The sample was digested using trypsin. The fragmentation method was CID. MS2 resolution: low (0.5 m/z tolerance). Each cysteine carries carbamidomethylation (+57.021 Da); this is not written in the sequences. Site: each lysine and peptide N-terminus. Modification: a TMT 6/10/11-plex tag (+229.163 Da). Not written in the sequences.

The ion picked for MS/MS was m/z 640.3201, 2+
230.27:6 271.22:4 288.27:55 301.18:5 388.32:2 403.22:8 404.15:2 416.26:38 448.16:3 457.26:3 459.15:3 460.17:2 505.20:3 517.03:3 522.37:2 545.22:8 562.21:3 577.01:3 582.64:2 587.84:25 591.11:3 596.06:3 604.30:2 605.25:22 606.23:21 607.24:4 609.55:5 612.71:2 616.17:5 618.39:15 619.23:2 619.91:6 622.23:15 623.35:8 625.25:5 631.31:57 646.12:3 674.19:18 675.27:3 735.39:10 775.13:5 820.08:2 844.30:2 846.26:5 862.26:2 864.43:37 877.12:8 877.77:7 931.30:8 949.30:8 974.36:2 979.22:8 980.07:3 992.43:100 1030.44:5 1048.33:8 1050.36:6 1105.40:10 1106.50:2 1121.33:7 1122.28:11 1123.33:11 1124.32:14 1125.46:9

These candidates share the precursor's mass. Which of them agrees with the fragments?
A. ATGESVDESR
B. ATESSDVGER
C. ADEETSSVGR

C.

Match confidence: almost certain
Peak identities: 301.18 b1, 416.26 b2, 505.20 y5, 545.22 b3, 631.31 parent-H2O²⁺, 674.19 b4, 675.27 b4 13C, 735.39 y7, 775.13 b5, 844.30 b6-H2O, 846.26 y8-H2O, 862.26 b6, 864.43 y8, 931.30 b7-H2O, 949.30 b7, 979.22 y9, 980.07 y9 13C, 1030.44 b8-H2O, 1048.33 b8, 1105.40 b9, 1106.50 b9 13C